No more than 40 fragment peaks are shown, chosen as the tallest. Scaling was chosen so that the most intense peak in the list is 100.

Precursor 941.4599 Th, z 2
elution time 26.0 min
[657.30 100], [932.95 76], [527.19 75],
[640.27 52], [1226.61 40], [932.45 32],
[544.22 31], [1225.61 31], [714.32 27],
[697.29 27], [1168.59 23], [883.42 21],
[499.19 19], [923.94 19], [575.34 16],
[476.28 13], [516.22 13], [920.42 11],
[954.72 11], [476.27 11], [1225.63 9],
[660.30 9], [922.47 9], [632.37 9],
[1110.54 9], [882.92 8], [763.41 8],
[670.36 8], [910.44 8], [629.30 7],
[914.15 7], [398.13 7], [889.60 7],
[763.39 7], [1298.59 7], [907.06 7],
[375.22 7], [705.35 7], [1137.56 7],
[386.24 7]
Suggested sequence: QNDWIGPPNNNGVTKEV
Match confidence: high
Modifications: none
Molecular formula: C81H124N24O28
Calculated monoisotopic mass: 1880.9017 Da
Precursor mass error: +1.9 ppm
Matched intensity: 73%
Bond coverage: 8 of 16
Observed mass: 1880.905 Da
Explained peaks:
y3: 375.22
y4: 476.27
y5: 575.34
y6: 632.37
y11: 1168.59
y12: 1225.61
b4: 544.22
b5: 657.30
b6: 714.32
b16++: 882.92
b4-NH3: 527.19
b5-NH3: 640.27
b6-NH3: 697.29
a4: 516.22
a5: 629.30
precursor-H2O++: 932.45
precursor-NH3++: 932.95
y12 isotope: 1226.61

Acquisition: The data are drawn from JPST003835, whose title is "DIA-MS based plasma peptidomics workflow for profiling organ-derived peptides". The sample comes from Mus musculus. Conditions of this sample: material: pancreas; extract: endogenous peptide extract. These peptides were analyzed without prior protease digestion. The mass spectrometer used for acquisition was timsTOF HT.